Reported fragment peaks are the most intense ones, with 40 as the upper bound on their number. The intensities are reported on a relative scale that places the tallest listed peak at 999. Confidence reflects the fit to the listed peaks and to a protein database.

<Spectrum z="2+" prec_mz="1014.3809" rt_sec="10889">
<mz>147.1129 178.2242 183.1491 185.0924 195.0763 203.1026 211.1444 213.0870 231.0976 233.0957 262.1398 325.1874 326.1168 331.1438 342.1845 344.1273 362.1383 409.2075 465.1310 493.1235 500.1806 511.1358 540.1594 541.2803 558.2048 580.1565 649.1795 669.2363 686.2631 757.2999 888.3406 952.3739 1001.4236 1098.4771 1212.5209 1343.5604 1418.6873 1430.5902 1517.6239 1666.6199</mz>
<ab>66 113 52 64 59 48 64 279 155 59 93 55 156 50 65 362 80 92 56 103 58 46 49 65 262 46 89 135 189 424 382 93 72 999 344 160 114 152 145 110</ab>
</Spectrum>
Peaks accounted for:
- y(1)+, 147.1129
- internal PI-CO, 183.1491
- a(2)+, 203.1026
- internal PI, 211.1444
- b(2)-H2O+, 213.0870
- b(2)+, 231.0976
- internal TM, 233.0957
- y(2)+, 262.1398
- internal NPI, 325.1874
- internal MAQ, 331.1438
- internal PIM, 342.1845
- b(3)-H2O+, 344.1273
- b(3)+, 362.1383
- y(3)+, 409.2075
- b(4)-H2O+, 493.1235
- b(4)+, 511.1358
- internal QC(mmts)FD, 540.1594
- internal PIMAQ, 541.2803
- y(4)+, 558.2048
- b(5)-H2O+, 580.1565
- y(5)-NH3+, 669.2363
- y(5)+, 686.2631
- y(6)+, 757.2999
- y(7)+, 888.3406
- y(8)+, 1001.4236
- y(9)+, 1098.4771
- y(10)+, 1212.5209
- y(11)+, 1343.5604
- y(12)+, 1430.5902
- y(13)+, 1517.6239
- y(14)+, 1666.6199
Leading candidate: ETMC(mmts)SSMNPIMAQC(mmts)FDK [99%]
PTMs: methylthio (MMTS) blocking on C4 and methylthio (MMTS) blocking on C14 | Calculated monoisotopic mass: 2026.7459 Da | Matched intensity: 87% | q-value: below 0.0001 | Protein: Unconventional myosin-Ic (Myo1c, Q9WTI7) | Species: Mus musculus | Observed mass: 2026.747 Da

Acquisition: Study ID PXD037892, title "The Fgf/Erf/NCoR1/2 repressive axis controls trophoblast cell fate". Sampled organism(s): Mus musculus. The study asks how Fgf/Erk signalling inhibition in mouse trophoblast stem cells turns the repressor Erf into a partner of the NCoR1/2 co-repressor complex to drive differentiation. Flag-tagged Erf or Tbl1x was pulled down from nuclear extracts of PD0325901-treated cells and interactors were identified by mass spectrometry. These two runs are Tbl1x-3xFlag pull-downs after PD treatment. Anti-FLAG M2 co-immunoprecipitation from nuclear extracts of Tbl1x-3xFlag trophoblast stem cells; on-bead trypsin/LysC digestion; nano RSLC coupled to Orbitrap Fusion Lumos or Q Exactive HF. Conditions of this sample: strain: TSGFP trophoblast stem cell line; material: trophoblast stem cells; genotype: Tbl1x-3xFlag overexpression; treatment: PD0325901; dose: 3 µM; extract: anti-FLAG co-immunoprecipitation of nuclear extract, on-bead digest; method: Orbitrap Fusion Lumos. Proteins were proteolysed with trypsin. Fragmentation mode: HCD.